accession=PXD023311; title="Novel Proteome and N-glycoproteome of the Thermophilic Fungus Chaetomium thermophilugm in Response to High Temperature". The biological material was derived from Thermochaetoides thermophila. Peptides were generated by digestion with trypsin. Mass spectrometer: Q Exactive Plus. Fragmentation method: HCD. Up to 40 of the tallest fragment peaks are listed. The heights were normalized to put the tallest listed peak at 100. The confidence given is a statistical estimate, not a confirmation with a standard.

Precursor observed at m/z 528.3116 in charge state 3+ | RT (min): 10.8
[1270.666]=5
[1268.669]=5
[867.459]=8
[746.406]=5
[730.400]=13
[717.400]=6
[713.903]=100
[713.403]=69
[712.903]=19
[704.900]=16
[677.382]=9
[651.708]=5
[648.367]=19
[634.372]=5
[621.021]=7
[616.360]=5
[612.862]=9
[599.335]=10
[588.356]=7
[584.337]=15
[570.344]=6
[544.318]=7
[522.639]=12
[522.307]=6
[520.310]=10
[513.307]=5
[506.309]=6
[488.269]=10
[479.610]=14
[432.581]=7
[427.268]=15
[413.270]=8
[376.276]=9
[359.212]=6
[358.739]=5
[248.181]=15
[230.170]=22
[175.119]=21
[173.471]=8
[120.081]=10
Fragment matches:
  175.119 y1
  544.318 y4
  730.400 y5
  867.459 y6
  612.862 y7++
  359.212 b1
  358.739 b2++
  427.268 b3++
  520.310 b4++
  584.337 b5++
  648.367 b6++
  522.307 precursor-H2O+++
  522.639 precursor-NH3+++
  230.170 cleaved tag
Top hit: [+229.1629]-EK[+229.1629]HWQQIR
Probability correct: 99%
Elemental formula: C66[13C]8H117N19[15N]2O17 | Calculated mass: 1581.9145 Da | Precursor error: -1.0 ppm | Explained intensity: 31% | Backbone bonds with an ion: 7 of 7 | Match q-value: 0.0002 | Source protein: coproporphyrinogen oxidase (CTHT_0005000, G0RY10) | Protein's organism: Chaetomium thermophilum | Neutral mass: 1581.913 Da